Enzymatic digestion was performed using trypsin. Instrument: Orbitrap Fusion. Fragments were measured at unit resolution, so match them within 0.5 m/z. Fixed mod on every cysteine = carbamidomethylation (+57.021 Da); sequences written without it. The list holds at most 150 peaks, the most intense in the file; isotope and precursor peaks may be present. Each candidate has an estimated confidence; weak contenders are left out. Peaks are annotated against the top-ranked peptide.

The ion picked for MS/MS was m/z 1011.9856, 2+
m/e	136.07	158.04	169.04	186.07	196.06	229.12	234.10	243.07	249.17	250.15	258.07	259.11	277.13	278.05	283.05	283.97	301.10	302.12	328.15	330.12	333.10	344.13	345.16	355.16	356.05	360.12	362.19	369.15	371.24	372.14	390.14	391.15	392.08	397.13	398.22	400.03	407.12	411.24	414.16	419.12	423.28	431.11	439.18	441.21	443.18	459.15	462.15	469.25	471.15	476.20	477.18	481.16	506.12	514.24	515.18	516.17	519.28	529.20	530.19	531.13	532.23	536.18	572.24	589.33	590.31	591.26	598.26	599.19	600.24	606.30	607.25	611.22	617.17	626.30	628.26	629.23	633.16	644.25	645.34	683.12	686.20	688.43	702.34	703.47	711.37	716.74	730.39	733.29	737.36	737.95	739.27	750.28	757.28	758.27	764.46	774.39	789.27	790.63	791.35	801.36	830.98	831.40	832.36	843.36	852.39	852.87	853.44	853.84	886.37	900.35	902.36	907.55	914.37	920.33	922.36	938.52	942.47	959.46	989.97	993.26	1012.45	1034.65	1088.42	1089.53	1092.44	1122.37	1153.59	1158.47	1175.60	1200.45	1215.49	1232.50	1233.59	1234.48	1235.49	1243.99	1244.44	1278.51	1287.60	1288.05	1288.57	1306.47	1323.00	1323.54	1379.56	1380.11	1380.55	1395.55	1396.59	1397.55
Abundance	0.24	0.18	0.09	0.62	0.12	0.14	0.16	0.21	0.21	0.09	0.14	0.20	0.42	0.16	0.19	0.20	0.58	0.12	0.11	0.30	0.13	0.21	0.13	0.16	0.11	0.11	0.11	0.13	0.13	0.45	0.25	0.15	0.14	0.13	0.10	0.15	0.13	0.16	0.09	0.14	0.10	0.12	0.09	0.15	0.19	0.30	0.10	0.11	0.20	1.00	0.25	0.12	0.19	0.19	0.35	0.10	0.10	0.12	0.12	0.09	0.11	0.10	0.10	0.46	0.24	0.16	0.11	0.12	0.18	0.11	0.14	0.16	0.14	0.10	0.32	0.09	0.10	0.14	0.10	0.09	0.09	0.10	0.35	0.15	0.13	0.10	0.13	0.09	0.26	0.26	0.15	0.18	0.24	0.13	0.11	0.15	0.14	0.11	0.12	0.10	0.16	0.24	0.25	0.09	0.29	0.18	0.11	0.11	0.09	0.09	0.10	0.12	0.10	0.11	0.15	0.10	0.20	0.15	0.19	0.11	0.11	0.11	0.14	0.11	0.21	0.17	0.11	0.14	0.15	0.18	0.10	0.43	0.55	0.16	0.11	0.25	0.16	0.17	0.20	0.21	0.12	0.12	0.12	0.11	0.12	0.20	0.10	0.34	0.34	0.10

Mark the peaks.
- Imm-Y, 136.07
- a2, 158.04
- b2-NH3, 169.04
- b2, 186.07
- y2, 234.10
- b3-H2O, 283.05
- b3-NH3, 283.97
- b3, 301.10
- y3-H2O, 344.13
- y3, 362.19
- a4, 372.14
- y4-NH3, 459.15
- y4, 476.20
- y4 13C, 477.18
- b5, 515.18
- b5 13C, 516.17
- y5-NH3, 572.24
- y5, 589.33
- a6, 600.24
- b6-NH3, 611.22
- b6, 628.26
- b6 13C, 629.23
- y6, 702.34
- y6 13C, 703.47
- b7-NH3, 774.39
- b7, 791.35
- y7, 831.40
- y8-NH3, 942.47
- y8, 959.46
- y10, 1175.60
- y11, 1232.50
- y12, 1395.55
- y12 13C, 1396.59

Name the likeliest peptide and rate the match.
NADVDLYGSEQELINQSK - almost certain